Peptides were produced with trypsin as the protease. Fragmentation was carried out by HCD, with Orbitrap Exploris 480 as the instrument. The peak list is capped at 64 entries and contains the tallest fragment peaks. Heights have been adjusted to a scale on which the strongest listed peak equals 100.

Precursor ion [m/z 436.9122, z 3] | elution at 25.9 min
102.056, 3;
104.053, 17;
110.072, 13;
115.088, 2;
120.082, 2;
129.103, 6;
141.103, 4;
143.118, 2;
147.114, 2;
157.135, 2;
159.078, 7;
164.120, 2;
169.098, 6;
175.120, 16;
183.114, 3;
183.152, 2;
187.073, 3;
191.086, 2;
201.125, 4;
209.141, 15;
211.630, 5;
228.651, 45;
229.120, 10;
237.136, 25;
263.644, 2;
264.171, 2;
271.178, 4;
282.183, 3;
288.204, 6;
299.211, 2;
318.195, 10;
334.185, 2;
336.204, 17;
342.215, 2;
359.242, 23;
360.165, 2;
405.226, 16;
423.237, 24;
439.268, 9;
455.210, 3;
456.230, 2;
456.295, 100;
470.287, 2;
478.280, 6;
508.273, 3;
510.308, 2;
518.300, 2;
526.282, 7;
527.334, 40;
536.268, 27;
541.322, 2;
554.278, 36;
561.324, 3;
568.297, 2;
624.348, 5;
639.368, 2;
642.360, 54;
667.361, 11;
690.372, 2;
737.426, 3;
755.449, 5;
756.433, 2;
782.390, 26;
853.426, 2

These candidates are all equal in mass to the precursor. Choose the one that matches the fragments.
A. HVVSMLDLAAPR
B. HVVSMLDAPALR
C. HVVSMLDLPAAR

Option B. Counting the matched b and y ions gives 12 for A, 17 for B and 12 for C.

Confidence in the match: secure
Fragment matches:
104.053: imm(M)
110.072: imm(H)
141.103: int. AP-CO
159.078: int. DA-CO
169.098: int. AP
175.120: y1
187.073: int. DA
201.125: int. LD-CO
209.141: a2
228.651: y4^2
229.120: int. LD
237.136: b2
264.171: y5^2
271.178: y2-NH3
282.183: int. PAL
288.204: y2
318.195: b3-H2O
334.185: b6^2
336.204: b3
342.215: y3-NH3
359.242: y3
405.226: b4-H2O
423.237: b4
439.268: y4-NH3
456.295: y4
510.308: y5-NH3
526.282: a5
527.334: y5
536.268: b5-H2O
554.278: b5
624.348: y6-H2O
639.368: a6
642.360: y6
667.361: b6
755.449: y7
782.390: b7
853.426: b8